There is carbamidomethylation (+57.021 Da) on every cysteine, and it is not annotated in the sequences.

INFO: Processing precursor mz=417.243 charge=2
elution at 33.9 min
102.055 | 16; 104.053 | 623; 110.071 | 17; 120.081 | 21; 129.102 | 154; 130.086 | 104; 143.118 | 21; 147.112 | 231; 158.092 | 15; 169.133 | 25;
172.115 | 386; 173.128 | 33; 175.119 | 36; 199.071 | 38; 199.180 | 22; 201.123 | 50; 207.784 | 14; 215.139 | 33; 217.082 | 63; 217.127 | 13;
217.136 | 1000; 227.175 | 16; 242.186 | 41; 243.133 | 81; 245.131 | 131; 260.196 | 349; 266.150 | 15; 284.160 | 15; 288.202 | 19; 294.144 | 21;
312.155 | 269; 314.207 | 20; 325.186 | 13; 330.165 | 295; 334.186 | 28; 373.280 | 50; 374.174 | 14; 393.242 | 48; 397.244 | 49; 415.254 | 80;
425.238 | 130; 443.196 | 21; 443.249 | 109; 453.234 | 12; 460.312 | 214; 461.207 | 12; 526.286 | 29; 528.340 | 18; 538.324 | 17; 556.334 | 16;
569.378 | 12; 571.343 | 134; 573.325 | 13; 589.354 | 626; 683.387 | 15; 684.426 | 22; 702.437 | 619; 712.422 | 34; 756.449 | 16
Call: MLQ(deam)SLLK
P(correct): 95%
Modified residues: deamidation on Q3
Molecular formula: C37H68N8O11S
Order not fixed by the main ion series: none
Fragment matches:
104.05: Imm-M
129.10: y1-H2O
130.09: y1-NH3
147.11: y1
173.13: int SL-CO
199.07: int Q(deam)S-H2O
199.18: int LL-CO
201.12: int SL
215.14: int LQ(deam)-CO
217.08: int Q(deam)S
217.14: a2
227.18: int LL
242.19: y2-H2O
243.13: int LQ(deam)
245.13: b2
260.20: y2
312.16: int LQ(deam)S-H2O
314.21: int SLL
330.17: int LQ(deam)S
373.28: y3
374.17: b3
443.20: b4-H2O
443.25: int LQ(deam)SL
460.31: y4
461.21: b4
571.34: y5-H2O
589.35: y5
684.43: y6-H2O
702.44: y6

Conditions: Biological source: Homo sapiens. The protein sample was treated with trypsin for digestion. Spectra were acquired by HCD fragmentation; the instrument was Q Exactive.